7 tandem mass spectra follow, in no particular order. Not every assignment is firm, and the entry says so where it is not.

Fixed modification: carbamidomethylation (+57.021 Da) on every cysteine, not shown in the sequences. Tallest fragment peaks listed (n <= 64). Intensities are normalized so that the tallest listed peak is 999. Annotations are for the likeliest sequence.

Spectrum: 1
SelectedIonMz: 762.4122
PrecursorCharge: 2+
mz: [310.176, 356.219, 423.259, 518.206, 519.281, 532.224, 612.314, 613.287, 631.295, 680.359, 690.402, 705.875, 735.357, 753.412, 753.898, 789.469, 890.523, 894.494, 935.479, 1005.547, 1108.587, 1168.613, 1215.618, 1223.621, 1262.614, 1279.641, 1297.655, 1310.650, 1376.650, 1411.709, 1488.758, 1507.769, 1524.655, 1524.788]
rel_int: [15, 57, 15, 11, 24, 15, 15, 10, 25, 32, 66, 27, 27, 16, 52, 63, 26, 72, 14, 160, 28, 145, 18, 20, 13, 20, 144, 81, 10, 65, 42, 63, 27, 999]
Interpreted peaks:
y5: 690.402
y6 +V: 789.469
y7 +T: 890.523
y8 +D: 1005.547
y9 +Y: 1168.613
y10 +E: 1297.655
y11 2+ +L: 705.875
b3 +LLE: 356.219
b4 +Y: 519.281
b6 +DT: 735.357
b8 +VT: 935.479
y10-H2O: 1279.641
b11-H2O 2+: 680.359
precursor-H2O 2+: 753.412
precursor-NH3 2+: 753.898
Likeliest peptide: LLEYDTVTK[+86.0368]EVK (85%)
Monoisotopic mass: 1522.8130 Da | Protein match: Adipocyte plasma membrane-associated protein (Apmap, Q9D7N9) | Residues: 238-249

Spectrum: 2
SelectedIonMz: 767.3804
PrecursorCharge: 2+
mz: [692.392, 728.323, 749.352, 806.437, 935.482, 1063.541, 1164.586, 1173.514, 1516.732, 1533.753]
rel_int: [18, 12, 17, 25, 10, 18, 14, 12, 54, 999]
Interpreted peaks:
y5: 692.392
y6 +N: 806.437
y7 +E: 935.482
y8 +Q: 1063.541
y9 +T: 1164.586
b7: 728.323
b11: 1173.514
precursor: 1533.753
Likeliest peptide: SPANTQENPAYK[+86.0368]K (40%)

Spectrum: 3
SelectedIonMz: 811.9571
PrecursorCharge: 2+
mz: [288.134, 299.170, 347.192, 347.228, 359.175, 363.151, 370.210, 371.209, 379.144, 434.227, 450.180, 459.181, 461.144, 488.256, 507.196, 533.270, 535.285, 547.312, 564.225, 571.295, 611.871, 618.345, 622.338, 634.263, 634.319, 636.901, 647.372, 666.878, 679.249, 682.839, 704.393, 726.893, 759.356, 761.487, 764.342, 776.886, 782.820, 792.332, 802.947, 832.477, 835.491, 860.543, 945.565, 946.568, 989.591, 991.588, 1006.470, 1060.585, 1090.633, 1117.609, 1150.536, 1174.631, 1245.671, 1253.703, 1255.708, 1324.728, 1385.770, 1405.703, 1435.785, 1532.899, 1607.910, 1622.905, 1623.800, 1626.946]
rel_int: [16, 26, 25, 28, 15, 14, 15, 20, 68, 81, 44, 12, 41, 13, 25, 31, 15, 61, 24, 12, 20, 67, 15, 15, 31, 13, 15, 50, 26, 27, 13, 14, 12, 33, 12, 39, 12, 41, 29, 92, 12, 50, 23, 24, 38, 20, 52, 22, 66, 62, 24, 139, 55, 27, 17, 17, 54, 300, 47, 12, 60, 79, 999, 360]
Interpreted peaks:
y3 +TVK: 347.228
y6 +K[+86.0368]TV: 761.487
y7 +V: 860.543
y8 +E: 989.591
y9 +T: 1090.633
y10 +Y: 1253.703
y11 +A: 1324.728
y12 2+ +Q: 726.893
b3 +GLQ: 299.170
b4 +A: 370.210
b5 +Y: 533.270
b6 +T: 634.319
y10-H2O 2+: 618.345
y12-NH3: 1435.785
precursor-H2O 2+: 802.947
precursor: 1622.905
Likeliest peptide: GLQAYTEVK[+86.0368]TVTVK (35%)

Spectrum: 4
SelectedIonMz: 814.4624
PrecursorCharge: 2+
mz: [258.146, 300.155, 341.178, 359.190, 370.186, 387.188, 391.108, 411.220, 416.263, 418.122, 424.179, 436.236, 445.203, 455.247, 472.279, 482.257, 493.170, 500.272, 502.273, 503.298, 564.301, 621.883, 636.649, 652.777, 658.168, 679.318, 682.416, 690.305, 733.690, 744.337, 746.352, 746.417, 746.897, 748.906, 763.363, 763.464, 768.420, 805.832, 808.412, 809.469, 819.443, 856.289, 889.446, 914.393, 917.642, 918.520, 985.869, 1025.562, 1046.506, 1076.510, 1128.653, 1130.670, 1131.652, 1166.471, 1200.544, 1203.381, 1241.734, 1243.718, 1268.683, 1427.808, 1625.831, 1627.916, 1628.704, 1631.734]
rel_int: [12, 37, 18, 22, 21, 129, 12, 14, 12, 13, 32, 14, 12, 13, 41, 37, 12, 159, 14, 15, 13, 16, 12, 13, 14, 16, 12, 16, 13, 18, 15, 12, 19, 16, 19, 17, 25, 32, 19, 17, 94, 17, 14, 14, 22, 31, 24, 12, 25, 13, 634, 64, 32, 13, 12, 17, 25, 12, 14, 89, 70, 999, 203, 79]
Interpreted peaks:
y6: 819.443
y7 +V: 918.520
y9 +PI: 1128.653
y10 +I: 1241.734
y12 +GE: 1427.808
b3 +SLG: 258.146
b4 +E: 387.188
b5 +I: 500.272
b8 +PIV: 809.469
b10 +ES: 1025.562
b5-H2O: 482.257
a5: 472.279
precursor: 1627.916
internal LGE: 300.155
Likeliest peptide: SLGEIPIVESEIK[+86.0368]K (60%); else SLGEIPIVESEIKK[+86.0368] (25%)
Protein match: Coatomer subunit beta (Copb1, Q9JIF7) | Residues: 482-495

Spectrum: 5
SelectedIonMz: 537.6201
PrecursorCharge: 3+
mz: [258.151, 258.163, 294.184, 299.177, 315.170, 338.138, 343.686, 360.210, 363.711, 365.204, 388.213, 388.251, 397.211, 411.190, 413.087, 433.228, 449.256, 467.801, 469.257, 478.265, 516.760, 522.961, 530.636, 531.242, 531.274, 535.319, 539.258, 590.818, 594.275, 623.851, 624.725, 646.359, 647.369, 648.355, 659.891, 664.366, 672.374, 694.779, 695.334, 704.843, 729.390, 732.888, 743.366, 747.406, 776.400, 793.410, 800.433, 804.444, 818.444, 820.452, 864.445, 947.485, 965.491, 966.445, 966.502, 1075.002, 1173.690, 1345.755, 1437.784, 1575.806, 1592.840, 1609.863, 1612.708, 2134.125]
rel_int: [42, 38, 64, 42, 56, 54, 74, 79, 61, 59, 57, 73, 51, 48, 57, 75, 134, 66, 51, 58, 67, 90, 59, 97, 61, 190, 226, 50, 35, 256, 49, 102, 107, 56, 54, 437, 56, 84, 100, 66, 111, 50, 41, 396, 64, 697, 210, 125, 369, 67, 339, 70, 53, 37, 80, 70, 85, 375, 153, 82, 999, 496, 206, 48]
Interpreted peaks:
y3 +LQK: 388.251
y4 +F: 535.319
y5 +E: 664.366
y6 +E: 793.410
y6 2+: 397.211
y7 +A: 864.445
y8 +T: 965.491
b5: 646.359
b6 +T: 747.406
b7 +A: 818.444
b8 +E: 947.485
b5-NH3 2+: 315.170
b6-H2O: 729.390
b6-H2O 2+: 365.204
b7-H2O: 800.433
Likeliest peptide: KTAMK[+86.0368]TAEEFLQK (80%); else K[+86.0368]TAMKTAEEFLQK (10%)
Protein match: Scinderin (Scin, Q60604) | Residues: 307-319

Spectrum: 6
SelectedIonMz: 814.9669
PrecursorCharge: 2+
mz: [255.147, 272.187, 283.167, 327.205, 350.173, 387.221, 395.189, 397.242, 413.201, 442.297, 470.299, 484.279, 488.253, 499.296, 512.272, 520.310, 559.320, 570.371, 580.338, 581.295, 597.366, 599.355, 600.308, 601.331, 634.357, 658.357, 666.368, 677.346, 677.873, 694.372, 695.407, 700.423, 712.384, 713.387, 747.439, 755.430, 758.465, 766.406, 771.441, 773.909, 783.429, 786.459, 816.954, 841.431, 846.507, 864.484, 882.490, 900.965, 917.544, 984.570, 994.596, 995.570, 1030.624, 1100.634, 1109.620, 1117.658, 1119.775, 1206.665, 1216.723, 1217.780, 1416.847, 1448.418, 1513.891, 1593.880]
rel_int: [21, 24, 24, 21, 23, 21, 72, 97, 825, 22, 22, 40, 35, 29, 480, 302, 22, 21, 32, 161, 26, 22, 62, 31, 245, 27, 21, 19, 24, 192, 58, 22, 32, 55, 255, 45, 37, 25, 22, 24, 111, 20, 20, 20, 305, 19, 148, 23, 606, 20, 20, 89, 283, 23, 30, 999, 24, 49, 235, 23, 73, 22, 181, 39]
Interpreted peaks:
y4: 520.310
y5 +N: 634.357
y6 +L: 747.439
y7 +V: 846.507
y8 +A: 917.544
y9 +L: 1030.624
y10 +S: 1117.658
y11 +V: 1216.723
y12 +K[+72.0211]: 1416.847
y13 +P: 1513.891
b3 +DPK[+72.0211]: 413.201
b4 +V: 512.272
b6 +SL: 712.384
b7 +A: 783.429
b8 +V: 882.490
b9 +L: 995.570
b10 +N: 1109.620
b11 +P: 1206.665
y10-NH3: 1100.634
b3-H2O: 395.189
b5-H2O: 581.295
b6-H2O: 694.372
b7-NH3: 766.406
b8-H2O: 864.484
a4: 484.279
a7: 755.430
internal K[+72.0211]VS: 387.221
internal PK[+72.0211]V: 397.242
Likeliest peptide: DPK[+72.0211]VSLAVLNPYIK (75%)

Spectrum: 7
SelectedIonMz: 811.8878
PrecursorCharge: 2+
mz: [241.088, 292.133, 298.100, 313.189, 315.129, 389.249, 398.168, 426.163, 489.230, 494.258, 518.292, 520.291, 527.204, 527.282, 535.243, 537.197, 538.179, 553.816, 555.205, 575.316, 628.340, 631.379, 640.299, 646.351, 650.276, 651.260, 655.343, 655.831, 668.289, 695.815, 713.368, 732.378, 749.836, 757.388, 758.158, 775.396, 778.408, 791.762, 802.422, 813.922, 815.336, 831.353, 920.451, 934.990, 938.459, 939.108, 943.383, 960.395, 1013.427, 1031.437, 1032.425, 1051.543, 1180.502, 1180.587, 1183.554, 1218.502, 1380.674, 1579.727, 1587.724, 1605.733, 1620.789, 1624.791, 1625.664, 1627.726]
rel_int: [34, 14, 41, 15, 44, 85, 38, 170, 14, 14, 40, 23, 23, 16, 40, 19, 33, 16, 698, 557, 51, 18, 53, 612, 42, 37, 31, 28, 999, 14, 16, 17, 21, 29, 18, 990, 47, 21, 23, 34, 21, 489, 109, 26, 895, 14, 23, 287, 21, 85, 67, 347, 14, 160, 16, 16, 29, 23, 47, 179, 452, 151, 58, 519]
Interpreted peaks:
y2 +K[+86.0368]R: 389.249
y3 +E: 518.292
y4 +G: 575.316
y5 +A: 646.351
y6 +E: 775.396
y7 +Y: 938.459
y8 +L: 1051.543
y9 +E: 1180.587
b3 +QDA: 315.129
y5-H2O: 628.340
y6-H2O: 757.388
y7-H2O: 920.451
b3-NH3: 298.100
b4-NH3: 426.163
b5-NH3: 555.205
b6-NH3: 668.289
b7-NH3: 831.353
b8-NH3: 960.395
b9-NH3: 1031.437
internal ELYE: 535.243
Likeliest peptide: QDAQELYEAGEK[+86.0368]R (90%)
Monoisotopic mass: 1621.7584 Da | Protein match: Annexin A4 (Anxa4, P97429) | Residues: 173-185

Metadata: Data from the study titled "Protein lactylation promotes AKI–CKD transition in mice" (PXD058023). Organism: Mus musculus. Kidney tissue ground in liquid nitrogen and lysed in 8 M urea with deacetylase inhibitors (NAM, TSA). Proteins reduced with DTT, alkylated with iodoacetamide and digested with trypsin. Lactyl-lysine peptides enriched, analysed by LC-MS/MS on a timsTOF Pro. Enzyme: trypsin. Acquired on timsTOF Pro. The software merged each recognised isotope cluster into one peak at charge 1.